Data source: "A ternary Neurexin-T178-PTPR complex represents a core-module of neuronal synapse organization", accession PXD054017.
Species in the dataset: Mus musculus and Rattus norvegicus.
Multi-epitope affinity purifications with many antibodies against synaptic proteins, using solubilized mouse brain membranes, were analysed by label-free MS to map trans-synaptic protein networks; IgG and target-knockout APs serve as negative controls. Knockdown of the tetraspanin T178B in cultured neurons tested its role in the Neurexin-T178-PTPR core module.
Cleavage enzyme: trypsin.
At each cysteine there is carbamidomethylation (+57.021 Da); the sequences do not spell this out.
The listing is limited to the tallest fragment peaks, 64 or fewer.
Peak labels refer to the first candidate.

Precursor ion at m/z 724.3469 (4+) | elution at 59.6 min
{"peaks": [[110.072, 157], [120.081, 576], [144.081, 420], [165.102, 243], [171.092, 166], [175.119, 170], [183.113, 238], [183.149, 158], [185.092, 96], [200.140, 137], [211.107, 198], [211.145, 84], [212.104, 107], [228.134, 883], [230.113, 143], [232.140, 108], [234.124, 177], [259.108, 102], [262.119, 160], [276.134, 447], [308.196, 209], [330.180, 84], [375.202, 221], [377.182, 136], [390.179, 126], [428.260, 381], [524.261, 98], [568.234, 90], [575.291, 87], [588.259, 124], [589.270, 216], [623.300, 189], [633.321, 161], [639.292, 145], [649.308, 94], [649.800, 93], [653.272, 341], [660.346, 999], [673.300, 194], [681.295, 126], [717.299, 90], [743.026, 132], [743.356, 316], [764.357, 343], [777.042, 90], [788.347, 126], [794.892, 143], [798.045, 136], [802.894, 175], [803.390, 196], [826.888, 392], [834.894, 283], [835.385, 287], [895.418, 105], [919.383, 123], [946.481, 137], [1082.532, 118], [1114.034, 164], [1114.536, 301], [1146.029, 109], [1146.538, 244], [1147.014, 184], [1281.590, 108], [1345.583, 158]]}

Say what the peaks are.
175.119 is y1 +R, 588.259 is y4 +HM(ox)E, 717.299 is y5 +E, 788.347 is y6 +A, 919.383 is y7 +M, 568.234 is y9^2+ +TD, 1345.583 is y11 +PI, 673.300 is y11^2+, 826.888 is y14^2+ +PPI, 895.418 is y15^2+ +H, 1146.029 is y20^2+, 764.357 is y20^3+, 798.045 is y21^3+ +T, 228.134 is b2 +IN, 375.202 is b3 +F, 524.261 is y4-CH4SO, 1281.590 is y11-CH4SO, 794.892 is y14-CH4SO^2+, 1114.034 is y20-CH4SO^2+, 211.107 is b2-NH3, 200.140 is a2, 308.196 is PPI internal, 377.182 is FQT internal, 390.179 is NFQ internal, 639.292 is PGM(ox)LSH internal, 110.072 is immonium H, 120.081 is immonium F, 1114.536 is y20-CH4SO^2+ M+1, 1146.538 is y20^2+ M+1

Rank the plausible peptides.
INFQTPGM(ox)LSHPPIPITDMAEHM(ox)ER
Conf.: very high

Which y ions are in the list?
y1, y4, y5, y6, y7, y9, y11, y14, y15, y20 and y21.

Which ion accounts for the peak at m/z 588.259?
The ion y4 gives the peak at m/z 588.259; it corresponds to the last 4 residues (HMER), charge 1+.